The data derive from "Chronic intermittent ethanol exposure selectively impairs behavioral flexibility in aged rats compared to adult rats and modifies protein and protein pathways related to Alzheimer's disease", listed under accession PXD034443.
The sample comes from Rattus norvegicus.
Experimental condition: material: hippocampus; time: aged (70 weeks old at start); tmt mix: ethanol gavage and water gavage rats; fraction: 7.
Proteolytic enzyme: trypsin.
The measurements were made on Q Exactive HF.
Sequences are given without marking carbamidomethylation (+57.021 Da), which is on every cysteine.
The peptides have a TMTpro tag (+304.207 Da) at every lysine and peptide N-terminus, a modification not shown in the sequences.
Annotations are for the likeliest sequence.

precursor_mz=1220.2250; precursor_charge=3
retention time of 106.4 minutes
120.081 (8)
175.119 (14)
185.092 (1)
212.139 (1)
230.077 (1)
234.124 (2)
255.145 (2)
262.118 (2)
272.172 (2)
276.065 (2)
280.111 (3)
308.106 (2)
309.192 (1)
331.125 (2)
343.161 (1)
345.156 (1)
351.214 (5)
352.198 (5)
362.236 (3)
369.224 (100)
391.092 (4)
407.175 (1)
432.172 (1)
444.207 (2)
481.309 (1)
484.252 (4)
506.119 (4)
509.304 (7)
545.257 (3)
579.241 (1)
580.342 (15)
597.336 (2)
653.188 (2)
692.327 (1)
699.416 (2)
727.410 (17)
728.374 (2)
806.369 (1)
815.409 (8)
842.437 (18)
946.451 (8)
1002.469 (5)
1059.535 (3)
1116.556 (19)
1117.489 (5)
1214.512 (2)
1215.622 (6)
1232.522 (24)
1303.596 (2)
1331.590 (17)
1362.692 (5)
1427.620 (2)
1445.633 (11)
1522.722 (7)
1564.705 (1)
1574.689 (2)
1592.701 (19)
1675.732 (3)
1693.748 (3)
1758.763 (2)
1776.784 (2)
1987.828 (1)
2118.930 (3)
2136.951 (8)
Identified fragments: {"y3": 369.224, "b8": 1232.522, "b11": 1592.701, "y10": 1116.556, "b5": 842.437, "b4": 727.410, "b9": 1331.590, "b3": 580.342, "y1": 175.119, "b10": 1445.633, "b16": 2136.951, "y7": 815.409, "y8": 946.451, "imm(F)": 120.081, "y13": 1522.722, "b2": 509.304, "y11": 1215.622, "y12": 1362.692, "y3-H2O": 351.214, "b7": 1117.489, "y3-NH3": 352.198, "b6": 1002.469, "int. DCDD": 506.119, "int. DCD": 391.092, "y4": 484.252, "b12": 1693.748, "b12-H2O": 1675.732, "int. CF-CO": 280.111, "y9": 1059.535, "b16-H2O": 2118.930, "b1": 362.236, "int. NF": 262.118, "b13-H2O": 1776.784, "a9": 1303.596, "y2": 272.172, "int. CF": 308.106, "b11-H2O": 1574.689, "y6": 728.374, "int. DC": 276.065, "b10-H2O": 1427.620, "y5": 597.336, "int. TDNL": 444.207, "int. TDN": 331.125, "int. NF-CO": 234.124, "a4": 699.416, "b8-H2O": 1214.512, "y2-NH3": 255.145, "int. TTDN": 432.172, "int. DNL": 343.161, "a2": 481.309, "a11": 1564.705, "int. CFV": 407.175, "int. DN": 230.077}
Top hit: GFAFDCDDVNFTTDNLCFVGLMSMIDPPR
Certainty: 0.99
Other candidates: n/a
Mods: only the fixed ones | Theoretical neutral mass: 3657.6573 Da | Precursor mass error: -1.1 ppm | Intensity explained: 96% | Backbone bonds with an ion: 25 of 28 | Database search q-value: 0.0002 | Protein match: Sodium/potassium-transporting ATPase subunit alpha-3 (Atp1a3, P06687) | Position in protein: 558-586 | Species: Rattus norvegicus | Measured neutral mass: 3657.653 Da